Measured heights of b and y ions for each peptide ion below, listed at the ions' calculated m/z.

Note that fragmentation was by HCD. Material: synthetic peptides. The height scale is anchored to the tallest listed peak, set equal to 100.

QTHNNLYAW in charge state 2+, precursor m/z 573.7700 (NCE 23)
[205.097 100] y1
[276.134 82] y2
[354.675 8] b6++
[367.172 1] b3
[436.206 13] b7++
[439.198 9] y3
[471.725 15] b8++
[552.282 1] y4
[595.258 4] b5
[708.342 28] b6
[780.367 3] y6
[871.406 65] b7
[942.443 86] b8

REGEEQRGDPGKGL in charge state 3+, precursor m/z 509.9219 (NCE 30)
[132.102 3] y1
[189.123 9] y2
[317.218 4] y3
[443.212 2] b7++
[464.254 4] y9++
[471.293 24] y5
[472.215 6] b4
[529.237 100] b9++
[577.763 3] b10++
[601.258 6] b5
[606.274 40] b11++
[670.321 22] b12++
[698.832 3] b13++

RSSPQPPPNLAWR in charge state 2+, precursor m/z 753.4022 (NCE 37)
[175.119 68] y1
[244.140 6] b2
[327.172 2] b6++
[331.172 18] b3
[361.198 11] y2
[375.698 4] b7++
[424.225 2] b8++
[427.238 14] y7++
[428.225 8] b4
[432.235 8] y3
[475.764 20] y8++
[481.246 4] b9++
[537.788 11] b10++
[545.319 7] y4
[556.284 100] b5
[573.307 9] b11++
[653.337 14] b6
[666.346 3] b12++
[756.415 12] y6
[853.468 25] y7
[950.521 88] y8
[961.485 28] b9
[1074.569 11] b10
[1145.606 38] b11
[1175.632 27] y10
[1262.664 19] y11
[1331.686 12] b12
[1349.696 23] y12

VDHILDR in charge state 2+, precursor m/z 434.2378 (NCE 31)
[175.119 36] y1
[215.103 4] b2
[290.146 7] y2
[327.190 100] y5++
[352.162 33] b3
[384.704 50] y6++
[403.230 63] y3
[465.246 5] b4
[516.314 77] y4
[653.373 27] y5
[768.400 18] y6

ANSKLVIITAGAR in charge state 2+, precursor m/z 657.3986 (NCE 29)
[175.119 23] y1
[186.087 9] b2
[273.119 14] b3
[374.215 5] y4
[401.214 14] b4
[475.262 23] y5
[514.298 32] b5
[521.343 14] y10++
[564.859 14] y11++
[588.346 45] y6
[613.367 27] b6
[621.880 9] y12++
[701.430 77] y7
[726.451 9] b7
[800.499 100] y8
[913.583 86] y9
[1041.678 9] y10
[1128.710 9] y11

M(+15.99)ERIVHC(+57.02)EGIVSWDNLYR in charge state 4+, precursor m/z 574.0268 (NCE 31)
[175.119 13] y1
[338.182 22] y2
[391.703 3] b6++
[451.266 11] y3
[471.718 8] b7++
[476.564 4] b12+++
[536.239 16] b8++
[546.270 5] b4
[564.750 100] b9++
[565.309 24] y4
[621.292 60] b10++
[645.339 6] b5
[670.826 23] b11++
[680.336 50] y5
[714.342 17] b12++
[782.398 12] b6
[864.895 6] b14++
[866.416 10] y6
[953.448 10] y7
[1071.471 2] b8

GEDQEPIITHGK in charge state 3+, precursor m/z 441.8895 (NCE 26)
[147.113 1] y1
[187.071 60] b2
[204.134 10] y2
[221.624 3] y4++
[278.166 10] y5++
[302.098 10] b3
[334.708 2] y6++
[341.193 18] y3
[383.235 55] y7++
[430.157 4] b4
[442.241 63] y4
[447.756 4] y8++
[511.785 5] y9++
[555.325 71] y5
[559.199 12] b5
[569.299 51] y10++
[656.252 11] b6
[668.409 12] y6
[765.462 100] y7
[769.336 6] b7
[894.504 21] y8

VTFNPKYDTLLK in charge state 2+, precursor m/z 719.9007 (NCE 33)
[147.113 47] y1
[201.123 33] b2
[260.197 40] y2
[348.192 3] b3
[373.281 6] y3
[440.761 3] y7++
[462.235 9] b4
[474.329 22] y4
[489.287 31] y8++
[533.764 3] b9++
[546.308 19] y9++
[559.287 4] b5
[589.356 8] y5
[619.843 20] y10++
[670.366 25] y11++
[687.382 3] b6
[752.419 37] y6
[850.446 3] b7
[880.514 13] y7
[965.473 12] b8
[977.567 100] y8
[1066.520 22] b9
[1091.609 23] y9
[1179.604 13] b10
[1238.678 16] y10
[1339.726 4] y11

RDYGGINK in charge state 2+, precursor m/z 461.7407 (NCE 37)
[147.113 33] y1
[261.156 17] y2
[272.135 12] b2
[435.199 6] b3
[492.220 12] b4
[549.242 100] b5
[651.346 2] y6
[662.326 33] b6
[776.369 18] b7

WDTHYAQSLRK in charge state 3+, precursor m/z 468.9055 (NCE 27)
[252.169 8] y4++
[302.114 8] b2
[303.214 4] y2
[416.298 15] y3
[433.248 8] y7++
[495.209 4] b8++
[501.778 23] y8++
[503.330 62] y4
[552.301 46] y9++
[609.815 100] y10++
[629.802 4] b10++
[631.389 19] y5
[702.426 15] y6
[774.321 15] b6
[865.489 15] y7

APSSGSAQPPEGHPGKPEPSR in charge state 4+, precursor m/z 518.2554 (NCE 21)
[169.097 10] b2
[256.129 2] b3
[293.153 2] y5++
[343.161 2] b4
[434.238 6] y8++
[462.237 100] y13+++
[487.215 6] b6
[531.278 4] y10++
[557.613 2] y16+++
[558.252 12] b7
[576.620 6] y17+++
[585.299 2] y5
[595.799 2] y11++
[605.631 6] y18+++
[634.642 18] y19+++
[644.326 34] y12++
[666.992 2] y20+++
[686.310 28] b8
[692.852 96] y13++